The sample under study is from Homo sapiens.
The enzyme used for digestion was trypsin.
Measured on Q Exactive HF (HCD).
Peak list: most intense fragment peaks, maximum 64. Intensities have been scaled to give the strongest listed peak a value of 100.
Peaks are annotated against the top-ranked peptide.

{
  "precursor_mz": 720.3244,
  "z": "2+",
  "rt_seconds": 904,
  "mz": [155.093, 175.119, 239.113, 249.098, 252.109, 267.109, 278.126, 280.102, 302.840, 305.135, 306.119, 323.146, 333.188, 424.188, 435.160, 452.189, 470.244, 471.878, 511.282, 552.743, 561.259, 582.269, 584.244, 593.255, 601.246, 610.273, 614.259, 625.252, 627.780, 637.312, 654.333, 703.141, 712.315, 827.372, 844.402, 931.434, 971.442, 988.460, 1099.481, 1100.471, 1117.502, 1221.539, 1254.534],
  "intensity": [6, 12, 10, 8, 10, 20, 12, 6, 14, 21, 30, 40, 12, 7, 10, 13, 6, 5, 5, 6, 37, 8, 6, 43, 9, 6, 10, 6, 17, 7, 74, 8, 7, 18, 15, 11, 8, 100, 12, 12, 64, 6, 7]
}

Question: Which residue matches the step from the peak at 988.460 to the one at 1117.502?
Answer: Observed 129.042, residue mass 129.043, matched to glutamate (E).

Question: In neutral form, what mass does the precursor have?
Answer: 1438.634 Da, the result of (m/z minus 1.00728) times 2.

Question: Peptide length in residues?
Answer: 13 amino acid residues.

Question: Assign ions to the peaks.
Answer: 175.119 [y1 +R]; 333.188 [y3 +GT]; 470.244 [y4 +H]; 654.333 [y6 +PS]; 844.402 [y7 +W[Trp->Kynurenin]]; 931.434 [y8 +S]; 988.460 [y9 +G]; 1117.502 [y10 +E]; 627.780 [y11²⁺ +H]; 323.146 [b3 +ANH]; 452.189 [b4 +E]; 827.372 [y7-NH3]; 971.442 [y9-NH3]; 1099.481 [y10-H2O]; 1100.471 [y10-NH3]; 305.135 [b3-H2O]; 306.119 [b3-NH3]; 435.160 [b4-NH3]; 239.113 [internal-HE-CO]; 249.098 [internal-HE-H2O]; 252.109 [internal-NH]; 267.109 [internal-HE]

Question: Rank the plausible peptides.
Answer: ANHEGSW[Trp->Kynurenin]PSHGTR, 0.90

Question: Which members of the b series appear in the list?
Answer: b3 and b4.

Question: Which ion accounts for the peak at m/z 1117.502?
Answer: That peak, m/z 1117.502, is y10: the last 10 residues (EGSWPSHGTR), charge 1+.